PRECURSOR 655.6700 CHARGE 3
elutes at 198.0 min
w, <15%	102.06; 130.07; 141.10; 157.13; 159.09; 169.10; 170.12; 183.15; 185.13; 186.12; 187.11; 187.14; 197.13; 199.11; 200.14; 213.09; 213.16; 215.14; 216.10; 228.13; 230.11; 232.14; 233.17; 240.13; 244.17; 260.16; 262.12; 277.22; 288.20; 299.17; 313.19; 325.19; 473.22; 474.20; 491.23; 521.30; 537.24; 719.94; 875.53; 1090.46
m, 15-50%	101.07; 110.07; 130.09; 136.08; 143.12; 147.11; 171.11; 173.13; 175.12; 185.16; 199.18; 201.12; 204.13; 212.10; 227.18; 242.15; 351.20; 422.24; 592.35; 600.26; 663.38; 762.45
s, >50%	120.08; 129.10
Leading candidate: QTFNPTDTNALVAAVAFGK (confidence 90%)
PTMs: none | Theoretical neutral mass: 1964.0003 Da | Error: -6.2 ppm | Bonds covered: 11 of 18 | Protein: Mediator of RNA polymerase II transcription subunit 8 (MED8, Q96G25)
Assignments: {"101.07": "a(1)", "120.08": "imm. F", "129.10": "y(1)-H2O", "130.09": "y(1)-NH3", "147.11": "y(1)", "186.12": "y(2)-H2O", "187.11": "y(2)-NH3", "204.13": "y(2)", "212.10": "b(2)-H2O", "213.09": "b(2)-NH3", "230.11": "b(2)", "242.15": "int(VAA)", "299.17": "int(NAL)", "313.19": "int(AAVA)", "351.20": "y(3)", "422.24": "y(4)", "473.22": "b(4)-H2O", "474.20": "b(4)-NH3", "491.23": "b(4)", "521.30": "y(5)", "592.35": "y(6)", "600.26": "int(PTDTNA)", "663.38": "y(7)", "762.45": "y(8)", "875.53": "y(9)", "1090.46": "b(10)"}

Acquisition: Sampled organism(s): Homo sapiens. Sample conditions: material: peripheral blood mononuclear cells; treatment: untreated control; extract: nuclear proteins; method: Q Exactive LC-MS/MS. Enzyme used for proteolysis: trypsin. The data were collected using HCD fragmentation.